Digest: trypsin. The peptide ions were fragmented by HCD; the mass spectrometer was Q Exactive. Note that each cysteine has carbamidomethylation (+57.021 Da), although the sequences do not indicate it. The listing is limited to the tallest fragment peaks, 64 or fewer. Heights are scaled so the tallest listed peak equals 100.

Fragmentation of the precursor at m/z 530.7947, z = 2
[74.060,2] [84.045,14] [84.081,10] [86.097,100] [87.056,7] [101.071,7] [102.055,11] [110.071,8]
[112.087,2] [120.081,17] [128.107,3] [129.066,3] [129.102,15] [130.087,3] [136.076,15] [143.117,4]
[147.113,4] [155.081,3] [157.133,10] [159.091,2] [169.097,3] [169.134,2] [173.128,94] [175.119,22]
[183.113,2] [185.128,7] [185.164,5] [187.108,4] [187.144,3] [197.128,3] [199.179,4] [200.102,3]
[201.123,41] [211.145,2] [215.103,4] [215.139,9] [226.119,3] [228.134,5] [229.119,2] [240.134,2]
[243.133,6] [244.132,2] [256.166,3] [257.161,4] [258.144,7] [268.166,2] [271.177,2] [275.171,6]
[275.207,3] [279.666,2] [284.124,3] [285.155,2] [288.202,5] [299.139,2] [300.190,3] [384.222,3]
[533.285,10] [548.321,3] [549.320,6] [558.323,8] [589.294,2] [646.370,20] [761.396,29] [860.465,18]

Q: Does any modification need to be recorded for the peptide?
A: Negative.

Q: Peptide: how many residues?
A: 9 residues long.

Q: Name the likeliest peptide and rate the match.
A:
* SLVDLNMIR - 0.99

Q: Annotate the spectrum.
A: imm(L/I) (86.10), imm(N) (87.06), imm(R-NH3) (112.09), a2+ (173.13), y1+ (175.12), b2-H2O+ (183.11), internal VD-CO (187.11), b2+ (201.12), internal VD (215.10), internal LN (228.13), internal DL (229.12), y2-NH3+ (271.18), y2+ (288.20), b3+ (300.19), y4+ (533.29), y5+ (646.37), y6+ (761.40), y7+ (860.47)

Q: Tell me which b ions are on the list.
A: b2 and b3.

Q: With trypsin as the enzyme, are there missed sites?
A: Missed sites: 0.